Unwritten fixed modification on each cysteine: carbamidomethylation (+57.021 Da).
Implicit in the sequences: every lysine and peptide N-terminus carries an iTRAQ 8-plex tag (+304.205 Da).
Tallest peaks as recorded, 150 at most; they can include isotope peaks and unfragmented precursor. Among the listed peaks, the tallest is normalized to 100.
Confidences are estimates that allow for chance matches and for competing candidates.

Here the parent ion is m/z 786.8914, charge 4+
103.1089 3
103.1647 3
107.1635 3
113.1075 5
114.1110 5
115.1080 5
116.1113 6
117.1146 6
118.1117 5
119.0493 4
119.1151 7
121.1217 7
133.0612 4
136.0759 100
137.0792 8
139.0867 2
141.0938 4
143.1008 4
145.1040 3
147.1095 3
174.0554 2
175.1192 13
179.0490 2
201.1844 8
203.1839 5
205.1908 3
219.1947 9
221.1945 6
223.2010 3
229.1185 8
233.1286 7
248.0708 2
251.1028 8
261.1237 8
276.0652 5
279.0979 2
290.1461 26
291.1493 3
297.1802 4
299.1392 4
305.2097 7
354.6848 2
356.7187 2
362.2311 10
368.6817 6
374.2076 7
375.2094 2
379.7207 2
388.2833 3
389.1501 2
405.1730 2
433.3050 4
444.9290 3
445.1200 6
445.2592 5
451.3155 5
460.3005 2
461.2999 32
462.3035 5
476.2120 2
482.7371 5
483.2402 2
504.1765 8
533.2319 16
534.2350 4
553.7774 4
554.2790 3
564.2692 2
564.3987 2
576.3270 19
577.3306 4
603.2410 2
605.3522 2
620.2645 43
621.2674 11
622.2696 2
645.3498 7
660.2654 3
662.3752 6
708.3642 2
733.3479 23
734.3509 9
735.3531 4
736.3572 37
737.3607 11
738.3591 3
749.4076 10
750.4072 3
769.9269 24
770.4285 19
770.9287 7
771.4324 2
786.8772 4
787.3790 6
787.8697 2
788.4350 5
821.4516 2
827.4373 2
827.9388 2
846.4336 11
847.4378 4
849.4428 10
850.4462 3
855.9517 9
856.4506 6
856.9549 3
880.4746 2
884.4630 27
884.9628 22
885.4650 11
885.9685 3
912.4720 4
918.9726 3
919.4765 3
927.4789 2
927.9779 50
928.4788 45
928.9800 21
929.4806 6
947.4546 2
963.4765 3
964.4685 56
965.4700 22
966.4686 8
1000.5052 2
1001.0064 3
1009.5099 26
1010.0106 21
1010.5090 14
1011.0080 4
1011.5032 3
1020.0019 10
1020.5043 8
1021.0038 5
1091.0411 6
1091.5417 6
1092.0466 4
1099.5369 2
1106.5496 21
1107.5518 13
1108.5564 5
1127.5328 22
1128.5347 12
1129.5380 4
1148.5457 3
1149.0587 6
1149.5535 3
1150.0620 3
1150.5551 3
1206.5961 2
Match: GVN[Deamidated]CIDYYSGGDKPYLISGADDR (confidence 0.99)
Calculated mass: 3143.5331 Da | Error: +1.1 ppm | Cleavages seen: 21 of 22 | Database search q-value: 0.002 | Source protein: Coatomer subunit beta' (Copb2, O35142) | Order not fixed by the main ion series: P14-Y15
Peaks accounted for:
113.11 tag reporter
114.11 tag reporter
115.11 tag reporter
116.11 tag reporter
117.11 tag reporter
118.11 tag reporter
119.12 tag reporter
121.12 tag reporter
136.08 imm. Y
137.08 imm. Y M+1
175.12 y1
229.12 internal ID
233.13 internal PY-CO
248.07 internal N[Deamidated]C-CO
251.10 internal YS
261.12 internal PY
276.07 internal N[Deamidated]C
279.10 internal DY
290.15 y2
291.15 y2 M+1
305.21 whole tag
362.23 b1
374.21 internal PYL
375.21 internal PYL M+1
389.15 internal N[Deamidated]CI
405.17 y3
433.31 a2
461.30 b2
462.30 b2 M+1
476.21 y4
504.18 internal N[Deamidated]CID
533.23 y5
534.24 y5 M+1
553.78 y10^2
554.28 y10^2 M+1
576.33 b3
577.33 b3 M+1
603.24 y6-NH3
605.35 internal GDK
620.26 y6
621.27 y6 M+1
622.27 y6 M+2
662.38 internal GGDK
708.36 a4
733.35 y7
734.35 y7 M+1
735.35 y7 M+2
736.36 b4
737.36 b4 M+1
738.36 b4 M+2
769.93 y11^2
770.43 y11^2 M+1
770.93 y11^2 M+2
771.43 y11^2 M+3
821.45 a5
827.44 y12^2
827.94 y12^2 M+1
846.43 y8
847.44 y8 M+1
849.44 b5
850.45 b5 M+1
855.95 y13^2
856.45 y13^2 M+1
856.95 y13^2 M+2
884.46 y14^2
884.96 y14^2 M+1
885.47 y14^2 M+2
885.97 y14^2 M+3
918.97 y15-H2O^2
919.48 y15-H2O^2 M+1
927.98 y15^2
928.48 y15^2 M+1
928.98 y15^2 M+2
929.48 y15^2 M+3
947.45 b6-NH3
964.47 b6
965.47 b6 M+1
966.47 b6 M+2
1000.51 y16-H2O^2
1001.01 y16-H2O^2 M+1
1020.00 b13^2
1020.50 b13^2 M+1
1021.00 b13^2 M+2
1091.04 y17^2
1091.54 y17^2 M+1
1092.05 y17^2 M+2
1099.54 a7
1106.55 y10
1107.55 y10 M+1
1108.56 y10 M+2
1127.53 b7
1128.53 b7 M+1
1129.54 b7 M+2
1148.55 y18^2
1149.06 y18^2 M+1
1149.55 y18^2 M+2
1150.06 y18^2 M+3
1206.60 b16^2

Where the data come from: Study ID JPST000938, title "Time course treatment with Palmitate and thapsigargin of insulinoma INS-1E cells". The origin of the sample is Rattus rattus. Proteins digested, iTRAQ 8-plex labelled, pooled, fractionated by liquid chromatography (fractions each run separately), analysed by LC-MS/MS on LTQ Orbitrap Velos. Experimental condition: material: INS-1E insulinoma cells; strain: INS-1E. The peptides result from digestion with trypsin. Data were collected with HCD fragmentation on LTQ Orbitrap Velos.